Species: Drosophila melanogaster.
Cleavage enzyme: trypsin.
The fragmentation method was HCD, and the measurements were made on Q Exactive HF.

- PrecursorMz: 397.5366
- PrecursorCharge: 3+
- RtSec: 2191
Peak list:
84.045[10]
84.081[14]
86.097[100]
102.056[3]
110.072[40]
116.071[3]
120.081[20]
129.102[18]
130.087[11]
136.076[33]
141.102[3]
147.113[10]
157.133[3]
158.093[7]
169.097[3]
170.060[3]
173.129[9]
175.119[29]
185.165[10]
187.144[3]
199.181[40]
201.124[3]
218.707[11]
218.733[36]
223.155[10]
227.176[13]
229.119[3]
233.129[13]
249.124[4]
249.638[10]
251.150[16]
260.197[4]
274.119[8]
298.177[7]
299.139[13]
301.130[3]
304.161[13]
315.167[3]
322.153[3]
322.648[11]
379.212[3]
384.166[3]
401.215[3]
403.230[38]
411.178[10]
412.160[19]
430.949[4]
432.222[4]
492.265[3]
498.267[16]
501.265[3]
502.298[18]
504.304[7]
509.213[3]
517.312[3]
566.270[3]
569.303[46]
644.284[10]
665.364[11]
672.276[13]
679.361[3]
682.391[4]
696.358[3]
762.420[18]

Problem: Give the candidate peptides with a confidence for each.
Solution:
1. QYHPYVVER - 99%

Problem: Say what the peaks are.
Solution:
175.119 → y1
304.161 → y2
403.230 → y3
502.298 → y4
665.364 → y5
762.420 → y6
158.093 → y1-NH3
274.119 → b2-H2O
411.178 → b3-H2O
412.160 → b3-NH3
509.213 → b4-NH3
672.276 → b5-NH3
84.045 → Imm-E-H2O
102.056 → Imm-E
110.072 → Imm-H
136.076 → Imm-Y
Another precursor seems to contribute: IIAPPER [z=2] - b2 227.176, y3 401.215, y4 498.267, y5 569.303, y6 682.391